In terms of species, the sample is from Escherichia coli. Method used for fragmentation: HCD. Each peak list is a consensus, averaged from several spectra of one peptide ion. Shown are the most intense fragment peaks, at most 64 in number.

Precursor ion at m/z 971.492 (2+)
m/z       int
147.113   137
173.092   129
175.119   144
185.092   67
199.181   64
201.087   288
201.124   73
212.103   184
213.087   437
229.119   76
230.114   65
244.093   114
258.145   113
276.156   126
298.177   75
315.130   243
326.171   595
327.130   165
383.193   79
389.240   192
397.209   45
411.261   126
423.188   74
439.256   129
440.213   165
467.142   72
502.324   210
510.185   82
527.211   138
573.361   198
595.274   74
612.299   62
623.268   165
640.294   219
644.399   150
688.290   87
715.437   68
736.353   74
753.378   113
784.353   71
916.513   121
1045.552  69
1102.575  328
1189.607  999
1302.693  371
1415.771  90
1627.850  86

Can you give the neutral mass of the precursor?
It comes to 1940.969 Da, via (m/z − 1.00728) × 2.

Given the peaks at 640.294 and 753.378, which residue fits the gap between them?
Delta = 113.084; match: leucine or isoleucine (L/I) (residue mass 113.084).

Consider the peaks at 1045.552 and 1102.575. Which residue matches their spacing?
The gap is 57.023, which matches glycine (G), residue mass 57.021.

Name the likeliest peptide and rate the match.
AENPDLISGENSAAALLEK (prob. 0.99)

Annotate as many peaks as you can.
y1 = 147.113 | a2 = 173.092 | internal PD-CO = 185.092 | b2 = 201.087 | internal IS = 201.124 | internal NP = 212.103 | internal PD = 213.087 | internal DL = 229.119 | internal SAA = 230.114 | internal EN = 244.093 | y2-H2O = 258.145 | y2 = 276.156 | b3 = 315.130 | internal PDL = 326.171 | internal NPD = 327.130 | y3 = 389.240 | internal PDLI = 439.256 | internal NPDL = 440.213 | y4 = 502.324 | b5-NH3 = 510.185 | b5 = 527.211 | y5 = 573.361 | a6 = 612.299 | b6-NH3 = 623.268 | b6 = 640.294 | y6 = 644.399 | y7 = 715.437 | b7-NH3 = 736.353 | b7 = 753.378 | y9 = 916.513 | y10 = 1045.552 | y11 = 1102.575 | y12 = 1189.607 | y13 = 1302.693 | y14 = 1415.771 | y16 = 1627.850

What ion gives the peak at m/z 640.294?
The annotation at m/z 640.294 is b6, which stands for the first 6 residues (AENPDL), charge 1+.

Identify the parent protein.
Type I restriction enzyme EcoKI specificity subunit (hsdS, P05719), residues 428 to 446.